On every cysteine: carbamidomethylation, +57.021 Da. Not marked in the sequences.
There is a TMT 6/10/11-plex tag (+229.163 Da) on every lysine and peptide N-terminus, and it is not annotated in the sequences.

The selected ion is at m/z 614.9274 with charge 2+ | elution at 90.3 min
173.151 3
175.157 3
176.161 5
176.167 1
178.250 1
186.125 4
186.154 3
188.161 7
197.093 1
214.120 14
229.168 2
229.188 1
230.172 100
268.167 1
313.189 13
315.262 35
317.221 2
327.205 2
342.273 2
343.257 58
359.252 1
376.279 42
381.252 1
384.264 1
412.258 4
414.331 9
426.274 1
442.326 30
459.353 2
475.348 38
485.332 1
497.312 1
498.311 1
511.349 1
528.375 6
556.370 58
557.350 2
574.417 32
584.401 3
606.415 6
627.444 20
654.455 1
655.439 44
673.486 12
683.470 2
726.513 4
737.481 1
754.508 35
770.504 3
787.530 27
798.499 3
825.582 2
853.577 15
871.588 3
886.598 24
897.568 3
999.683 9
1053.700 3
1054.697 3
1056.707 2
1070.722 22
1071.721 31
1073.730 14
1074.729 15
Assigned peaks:
376.279: y1 +K
475.348: y2 +V
574.417: y3 +V
673.486: y4 +V
787.530: y5 +N
886.598: y6 +V
343.257: b1 +L
442.326: b2 +V
556.370: b3 +N
655.439: b4 +V
754.508: b5 +V
853.577: b6 +V
359.252: y1-NH3
770.504: y5-NH3
737.481: b5-NH3
315.262: a1
414.331: a2
528.375: a3
627.444: a4
726.513: a5
825.582: a6
606.415: prec-NH3²⁺
186.125: internal-VN-CO
214.120: internal-VN
313.189: internal-VNV
412.258: internal-VNVV
230.172: intact tag
First choice: LVNVVVK
Estimated probability: 99%
Mods: only the fixed ones
Calculated mass: 1227.8320 Da
Intensity explained: 80%
Bonds covered: 6 of 6
From protein: Leucine--tRNA ligase (leuS, B8FUR3)
Taxon: Desulfitobacterium hafniense

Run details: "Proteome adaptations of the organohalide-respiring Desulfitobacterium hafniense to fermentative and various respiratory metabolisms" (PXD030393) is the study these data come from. The sample analysed here came from Desulfitobacterium hafniense DCB-2. Experimental condition: strain: DCB-2; material: cells; extract: OFF-Gel peptide fraction; fraction: 12. The proteins had been digested by trypsin. Measured on Orbitrap Fusion Lumos (HCD).